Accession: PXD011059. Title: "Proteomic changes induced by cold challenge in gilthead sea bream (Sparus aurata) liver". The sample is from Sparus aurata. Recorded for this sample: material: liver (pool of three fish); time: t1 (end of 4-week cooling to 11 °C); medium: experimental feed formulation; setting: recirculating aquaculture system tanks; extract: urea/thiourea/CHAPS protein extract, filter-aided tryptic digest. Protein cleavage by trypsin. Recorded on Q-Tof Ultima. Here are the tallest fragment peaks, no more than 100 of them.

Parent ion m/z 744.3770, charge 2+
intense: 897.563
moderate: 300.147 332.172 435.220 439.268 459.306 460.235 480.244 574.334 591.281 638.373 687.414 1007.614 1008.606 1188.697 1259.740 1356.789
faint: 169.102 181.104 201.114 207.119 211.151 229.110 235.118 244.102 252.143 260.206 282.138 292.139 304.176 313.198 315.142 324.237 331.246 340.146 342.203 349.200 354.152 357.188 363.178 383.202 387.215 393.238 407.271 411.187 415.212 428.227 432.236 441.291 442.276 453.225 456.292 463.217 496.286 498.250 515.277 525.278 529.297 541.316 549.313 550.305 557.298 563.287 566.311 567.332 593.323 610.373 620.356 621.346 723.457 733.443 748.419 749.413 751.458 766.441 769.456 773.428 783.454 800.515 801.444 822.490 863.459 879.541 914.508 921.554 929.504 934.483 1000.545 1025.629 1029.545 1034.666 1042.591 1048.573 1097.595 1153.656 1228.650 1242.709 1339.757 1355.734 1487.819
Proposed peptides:
  [+27.9949]-SLETDLLNAAEQR - very low
Assigned peaks: 229.110 -> b2 | 340.146 -> b3-18 | 415.212 -> y3-17 | 432.236 -> y3 | 515.277 -> y9^2+ | 557.298 -> y10-17^2+ | 801.444 -> y7 | 914.508 -> y8 | 1029.545 -> y9 | 1355.734 -> y12-17